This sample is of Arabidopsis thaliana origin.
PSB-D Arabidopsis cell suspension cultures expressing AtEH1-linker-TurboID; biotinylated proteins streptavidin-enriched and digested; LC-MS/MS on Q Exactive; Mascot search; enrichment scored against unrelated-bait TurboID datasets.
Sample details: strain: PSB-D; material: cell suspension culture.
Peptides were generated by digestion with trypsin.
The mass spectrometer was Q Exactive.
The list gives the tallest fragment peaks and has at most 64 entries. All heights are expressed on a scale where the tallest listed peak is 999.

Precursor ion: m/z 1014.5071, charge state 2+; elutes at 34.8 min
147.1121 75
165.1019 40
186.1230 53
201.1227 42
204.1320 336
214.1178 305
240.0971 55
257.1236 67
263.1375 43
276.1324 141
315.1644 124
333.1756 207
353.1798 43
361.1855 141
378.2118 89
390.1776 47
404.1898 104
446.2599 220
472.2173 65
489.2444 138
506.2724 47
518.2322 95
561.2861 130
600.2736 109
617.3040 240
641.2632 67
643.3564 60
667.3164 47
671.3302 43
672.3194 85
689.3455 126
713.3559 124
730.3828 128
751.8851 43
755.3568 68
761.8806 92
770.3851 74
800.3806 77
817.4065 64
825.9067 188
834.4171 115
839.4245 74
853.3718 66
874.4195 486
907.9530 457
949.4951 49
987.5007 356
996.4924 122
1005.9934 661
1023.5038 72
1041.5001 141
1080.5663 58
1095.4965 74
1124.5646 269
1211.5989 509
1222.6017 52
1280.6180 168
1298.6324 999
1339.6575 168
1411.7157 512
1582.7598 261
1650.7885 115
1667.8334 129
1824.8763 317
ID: VNFQQISSHLGQQDLEGK
ID confidence: 99%
Mass error: -3.7 ppm
Share of listed intensity explained: 90%
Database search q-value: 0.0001
Observed mass: 2027.000 Da
Peak annotations: 147.11 (y1); 204.13 (y2); 333.18 (y3); 446.26 (y4); 561.29 (y5); 689.35 (y6); 874.42 (y8); 987.50 (y9); 1124.56 (y10); 1298.63 (y12); 1411.72 (y13); 770.39 (y14++); 1667.83 (y15); 834.42 (y15++); 907.95 (y16++); 214.12 (b2); 361.19 (b3); 489.24 (b4); 617.30 (b5); 730.38 (b6); 817.41 (b7); 1041.50 (b9); 1211.60 (b11); 1339.66 (b12); 1582.76 (b14); 1824.88 (b16); 315.16 (y3-H2O); 671.33 (y6-H2O); 672.32 (y6-NH3); 1280.62 (y12-H2O); 761.88 (y14-NH3++); 1650.79 (y15-NH3); 825.91 (y15-NH3++); 472.22 (b4-NH3); 600.27 (b5-NH3); 713.36 (b6-NH3); 800.38 (b7-NH3); 1023.50 (b9-H2O); 839.42 (b15-H2O++); 186.12 (a2); 1005.99 (parent-NH3++); 201.12 (internal IS); 257.12 (internal QQ); 276.13 (internal FQ); 390.18 (internal NFQ); 404.19 (internal FQQ); 518.23 (internal NFQQ)